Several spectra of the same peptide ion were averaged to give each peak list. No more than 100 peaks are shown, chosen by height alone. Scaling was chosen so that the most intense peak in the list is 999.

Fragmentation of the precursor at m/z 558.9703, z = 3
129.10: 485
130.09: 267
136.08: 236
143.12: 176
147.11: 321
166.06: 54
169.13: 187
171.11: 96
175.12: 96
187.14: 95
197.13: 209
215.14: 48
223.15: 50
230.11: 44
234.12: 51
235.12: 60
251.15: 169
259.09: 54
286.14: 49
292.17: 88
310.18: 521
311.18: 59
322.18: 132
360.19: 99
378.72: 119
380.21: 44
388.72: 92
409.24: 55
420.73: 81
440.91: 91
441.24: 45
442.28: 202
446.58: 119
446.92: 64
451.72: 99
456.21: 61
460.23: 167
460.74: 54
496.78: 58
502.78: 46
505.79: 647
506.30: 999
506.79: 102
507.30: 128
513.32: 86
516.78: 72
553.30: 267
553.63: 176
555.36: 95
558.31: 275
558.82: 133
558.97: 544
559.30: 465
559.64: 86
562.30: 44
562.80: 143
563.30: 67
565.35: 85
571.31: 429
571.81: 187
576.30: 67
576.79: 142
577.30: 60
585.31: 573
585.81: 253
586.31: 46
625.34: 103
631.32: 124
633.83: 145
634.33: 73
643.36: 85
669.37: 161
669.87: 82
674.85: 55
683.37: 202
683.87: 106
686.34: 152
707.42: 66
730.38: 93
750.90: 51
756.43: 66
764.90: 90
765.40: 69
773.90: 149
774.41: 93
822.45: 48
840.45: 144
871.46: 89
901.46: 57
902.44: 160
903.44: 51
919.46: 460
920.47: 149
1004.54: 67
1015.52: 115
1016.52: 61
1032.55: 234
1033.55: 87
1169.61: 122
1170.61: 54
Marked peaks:
129.10: y1-H2O
130.09: y1-NH3
136.08: Imm-Y
147.11: y1
169.13: int PV-CO
197.13: int PV
223.15: int LH-CO
235.12: int HP
251.15: int LH
292.17: y2-H2O
310.18: y2
311.18: y2 M+1
322.18: y5++
360.19: int PVY
378.72: y6++
409.24: y3
451.72: b7-NH3++
460.23: b7++
460.74: b7++ M+1
506.30: y4
507.30: y4 M+1
513.32: b4
516.78: b8++
553.30: precursor-NH3+++
553.63: precursor-NH3+++ M+1
558.97: precursor+++
559.30: precursor+++ M+1
559.64: precursor+++ M+2
576.30: b9-H2O++
576.79: b9-NH3++
577.30: b9-NH3++ M+1
585.31: b9++
585.81: b9++ M+1
586.31: b9++ M+2
633.83: b10++
634.33: b10++ M+1
643.36: y5
674.85: b11-NH3++
683.37: b11++
683.87: b11++ M+1
756.43: y6
764.90: b12++
765.40: b12++ M+1
773.90: y12++
774.41: y12++ M+1
871.46: y7
902.44: b7-NH3
903.44: b7-NH3 M+1
919.46: b7
920.47: b7 M+1
1004.54: a8
1015.52: b8-NH3
1016.52: b8-NH3 M+1
1032.55: b8
1033.55: b8 M+1
1169.61: b9
1170.61: b9 M+1
Proposed sequence: KLRDQYDLHPVYK [0.99]
Formula: C77H119N21O21
Calculated mass: 1673.8889 Da
Bonds covered: 9 of 12
Stretches of unproven order: L2-D4, Q5-Y6

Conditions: Species sampled: Escherichia coli. Fragmentation was done with HCD.